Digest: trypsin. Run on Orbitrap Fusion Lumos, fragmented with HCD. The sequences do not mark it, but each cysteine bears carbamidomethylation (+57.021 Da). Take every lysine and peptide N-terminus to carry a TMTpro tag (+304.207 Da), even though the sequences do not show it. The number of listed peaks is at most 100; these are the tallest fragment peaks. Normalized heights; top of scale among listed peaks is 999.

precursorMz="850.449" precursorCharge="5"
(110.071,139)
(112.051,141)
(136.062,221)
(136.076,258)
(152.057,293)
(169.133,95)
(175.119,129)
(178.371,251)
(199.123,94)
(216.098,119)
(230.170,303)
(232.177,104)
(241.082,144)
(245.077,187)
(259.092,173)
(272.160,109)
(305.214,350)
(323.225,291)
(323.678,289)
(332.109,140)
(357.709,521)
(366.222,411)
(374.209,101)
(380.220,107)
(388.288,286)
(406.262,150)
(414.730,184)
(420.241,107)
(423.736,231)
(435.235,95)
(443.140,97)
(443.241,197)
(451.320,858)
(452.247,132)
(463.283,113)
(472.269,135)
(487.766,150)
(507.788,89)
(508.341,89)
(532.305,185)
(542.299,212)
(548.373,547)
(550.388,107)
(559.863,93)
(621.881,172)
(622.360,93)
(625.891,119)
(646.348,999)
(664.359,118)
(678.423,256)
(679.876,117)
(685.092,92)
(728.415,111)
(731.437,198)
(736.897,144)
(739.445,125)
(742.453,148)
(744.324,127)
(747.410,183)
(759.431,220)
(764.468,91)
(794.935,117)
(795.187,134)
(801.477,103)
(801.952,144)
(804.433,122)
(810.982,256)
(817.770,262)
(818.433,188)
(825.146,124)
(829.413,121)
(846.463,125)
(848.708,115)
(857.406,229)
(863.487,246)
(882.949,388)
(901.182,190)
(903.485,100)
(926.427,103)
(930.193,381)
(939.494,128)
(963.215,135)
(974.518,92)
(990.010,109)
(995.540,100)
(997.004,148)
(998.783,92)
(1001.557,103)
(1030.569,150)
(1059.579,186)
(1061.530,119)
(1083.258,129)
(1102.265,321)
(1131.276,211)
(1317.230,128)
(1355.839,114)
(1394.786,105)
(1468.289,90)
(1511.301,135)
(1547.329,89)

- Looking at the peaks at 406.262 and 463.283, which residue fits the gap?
  Observed 57.021, residue mass 57.021, matched to glycine (G).

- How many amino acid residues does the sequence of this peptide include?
  Length: 27 residues.

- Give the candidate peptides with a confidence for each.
  - TGS[Phospho]NISGASSDVSLDEQYKHQLEETKK	high, 99%

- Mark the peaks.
  646.348 is b4-H3PO4; 451.320 is y1; 930.193 is y15^3; 305.214 is whole tag; 1102.265 is y21^3; 136.076 is Y immonium; 810.982 is y8^2; 678.423 is y6^2; 863.487 is y13^3; 857.406 is b5; 759.431 is b5-H3PO4; 1131.276 is y22^3; 901.182 is y14^3; 1059.579 is y19^3; 532.305 is b3-H3PO4; 621.881 is y5^2; 1030.569 is y18^3; 406.262 is b1; 742.453 is y7^2; 110.071 is H immonium; 963.215 is y16^3; 1083.258 is y20^3; 744.324 is b4; 846.463 is b6-H3PO4; 739.445 is y10^3; 825.146 is y12^3; 829.413 is a5; 216.098 is internal-SGA; 1355.839 is y6; 463.283 is b2; 1394.786 is y15^2; 1001.557 is y17^3; 926.427 is b6-H2O; 903.485 is b7-H3PO4; 685.092 is y9^3; 974.518 is b8-H3PO4

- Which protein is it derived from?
  Oxysterol-binding protein 1 (Osbp, Q3B7Z2), residues 375 to 401.

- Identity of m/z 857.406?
  At m/z 857.406 the ion is b5, which denotes the first 5 residues (TGSNI), charge 1+.

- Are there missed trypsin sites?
  Missed cleavages: 2; C-terminal to K19 and K26.

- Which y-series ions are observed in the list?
  y1, y5, y6, y7, y8, y9, y10, y12, y13, y14, y15, y16, y17, y18, y19, y20, y21 and y22.